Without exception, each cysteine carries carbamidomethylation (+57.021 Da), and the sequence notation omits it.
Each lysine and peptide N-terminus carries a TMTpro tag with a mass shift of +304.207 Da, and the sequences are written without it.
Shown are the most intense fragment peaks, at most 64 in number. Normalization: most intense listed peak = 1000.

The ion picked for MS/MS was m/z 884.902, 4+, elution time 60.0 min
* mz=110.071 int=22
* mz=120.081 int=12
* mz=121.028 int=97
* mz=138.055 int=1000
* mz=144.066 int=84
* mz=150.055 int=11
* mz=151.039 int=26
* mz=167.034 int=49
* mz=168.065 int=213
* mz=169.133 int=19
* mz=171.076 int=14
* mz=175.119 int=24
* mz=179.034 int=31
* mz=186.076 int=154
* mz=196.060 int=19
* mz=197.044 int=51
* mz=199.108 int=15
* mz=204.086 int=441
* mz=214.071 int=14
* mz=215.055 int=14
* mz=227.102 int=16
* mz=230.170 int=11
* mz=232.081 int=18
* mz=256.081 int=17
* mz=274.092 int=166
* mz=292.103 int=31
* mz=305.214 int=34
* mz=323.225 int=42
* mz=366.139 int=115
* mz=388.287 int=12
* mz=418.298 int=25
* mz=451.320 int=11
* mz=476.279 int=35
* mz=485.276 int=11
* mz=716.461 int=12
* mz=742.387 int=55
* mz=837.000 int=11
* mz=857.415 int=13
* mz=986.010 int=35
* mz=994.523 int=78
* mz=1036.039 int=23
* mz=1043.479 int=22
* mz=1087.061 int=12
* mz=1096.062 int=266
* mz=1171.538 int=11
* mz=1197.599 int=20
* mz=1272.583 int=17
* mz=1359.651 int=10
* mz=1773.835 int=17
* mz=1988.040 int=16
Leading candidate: LAN[+1548.5448]LTQGEDQYYLR (good)
Mods: an N-glycan of composition HexNAc3Hex4NeuAc1 on N3 | Elemental formula: C141[13C]7H235N25[15N]2O71 | Calculated monoisotopic mass: 3535.5784 Da | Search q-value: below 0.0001 | Protein's organism: Homo sapiens | Measured neutral mass: 3535.579 Da
What each peak is: {"175.12": "y(1)", "742.39": "y(5)", "857.42": "y(6)", "1043.48": "y(8)", "1171.54": "y(9)", "1272.58": "y(10)", "418.30": "b(1)", "716.46": "b(4)", "138.06": "HexNAc fragment oxonium", "144.07": "HexNAc fragment oxonium", "168.07": "HexNAc-2H2O oxonium", "186.08": "HexNAc-H2O oxonium", "204.09": "HexNAc oxonium", "274.09": "NeuAc-H2O oxonium", "292.10": "NeuAc oxonium", "366.14": "HexHexNAc oxonium", "994.52": "Y0^2+", "1096.06": "Y1^2+", "1197.60": "Y2^2+", "1359.65": "Y4^2+", "1988.04": "Y0", "305.21": "tag ion"}

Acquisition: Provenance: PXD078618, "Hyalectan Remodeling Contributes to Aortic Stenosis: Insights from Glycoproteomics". The biological source of the sample is Homo sapiens. Glycoproteomic profiling of human aortic valve leaflets to study extracellular matrix and proteoglycan (hyalectan) remodeling in calcific aortic valve disease. Control valves from transplant donors were compared with noncalcified and calcified regions of diseased valves, multiplexed by TMTpro labelling with a pooled reference channel. The sample: material: aortic valve leaflet; extract: guanidine HCl extract, glycopeptide enriched (HILIC-Z); multiplexed groups: control valve, noncalcified and calcified regions of diseased valve, pooled reference. Proteolytic enzyme: trypsin. Acquired on Orbitrap Ascend with HCD.